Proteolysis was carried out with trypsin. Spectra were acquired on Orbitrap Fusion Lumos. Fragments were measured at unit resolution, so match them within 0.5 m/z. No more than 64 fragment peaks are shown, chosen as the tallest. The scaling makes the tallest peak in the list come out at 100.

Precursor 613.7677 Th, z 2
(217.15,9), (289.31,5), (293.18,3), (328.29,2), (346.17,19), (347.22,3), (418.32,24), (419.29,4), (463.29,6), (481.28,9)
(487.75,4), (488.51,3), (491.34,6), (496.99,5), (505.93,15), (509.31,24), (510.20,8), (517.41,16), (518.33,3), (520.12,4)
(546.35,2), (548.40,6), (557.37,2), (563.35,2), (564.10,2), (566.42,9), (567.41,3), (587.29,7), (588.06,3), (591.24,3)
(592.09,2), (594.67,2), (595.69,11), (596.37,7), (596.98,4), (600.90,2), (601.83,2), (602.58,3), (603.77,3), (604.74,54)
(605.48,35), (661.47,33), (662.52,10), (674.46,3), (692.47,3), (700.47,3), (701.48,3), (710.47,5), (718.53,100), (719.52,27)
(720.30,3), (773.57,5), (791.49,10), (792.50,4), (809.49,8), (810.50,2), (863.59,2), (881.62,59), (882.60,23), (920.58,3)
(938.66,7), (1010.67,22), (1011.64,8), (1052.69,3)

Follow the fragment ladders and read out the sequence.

The precursor is at m/z 613.7677, its charge is 2+, and its neutral mass is 1225.521 Da.

y series, reading in from the C-terminus, initial value water plus a proton (19.018):
y2 289.31: +270.29 = maybe N + R; order not shown
y3 418.32: +129.01 = E
y4 517.41: +99.09 = V
y6 661.47: +144.06 = maybe G + S; order not shown
y7 718.53: +57.06 = G
y8 881.62: +163.09 = Y
y9 1010.67: +129.05 = E
The gap from the last y ion to the whole peptide (MH+) is 215.86, which corresponds to maybe C + L/I, or D + T, or E + S; order not shown

b series, read from the N-terminus, beginning at a proton (1.007):
b2 217.15: +216.14 = maybe C + L/I, or D + T, or E + S; order not shown
b3 346.17: +129.02 = E
b4 509.31: +163.14 = Y
b5 566.42: +57.11 = G
b7 710.47: +144.05 = maybe G + S; order not shown
b8 809.49: +99.02 = V
b9 938.66: +129.17 = E
b10 1052.69: +114.03 = N
Last b ion to whole peptide (MH+, less water): 155.83 = R

These singly charged ions give only part of the sequence: [216.14]EYG[144.05]VENR.

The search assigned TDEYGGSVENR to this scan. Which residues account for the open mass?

The gap of 216.14 is TD, calculated 216.075.
The gap of 144.05 is GS, calculated 144.053.
Its calculated mass is 1225.521 Da, and the precursor gives 1225.521.

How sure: confident
Fragment ions: 217.15 (b2) | 289.31 (y2) | 328.29 (b3-H2O) | 346.17 (b3) | 418.32 (y3) | 419.29 (y3 isotope) | 481.28 (a4) | 491.34 (b4-H2O) | 505.93 (y9 2+) | 509.31 (b4) | 510.20 (b4 isotope) | 517.41 (y4) | 518.33 (y4 isotope) | 548.40 (b5-H2O) | 566.42 (b5) | 567.41 (b5 isotope) | 661.47 (y6) | 662.52 (y6 isotope) | 692.47 (b7-H2O) | 700.47 (y7-H2O) | 710.47 (b7) | 718.53 (y7) | 719.52 (y7 isotope) | 791.49 (b8-H2O) | 792.50 (b8-H2O isotope) | 809.49 (b8) | 810.50 (b8 isotope) | 863.59 (y8-H2O) | 881.62 (y8) | 882.60 (y8 isotope) | 920.58 (b9-H2O) | 938.66 (b9) | 1010.67 (y9) | 1011.64 (y9 isotope) | 1052.69 (b10)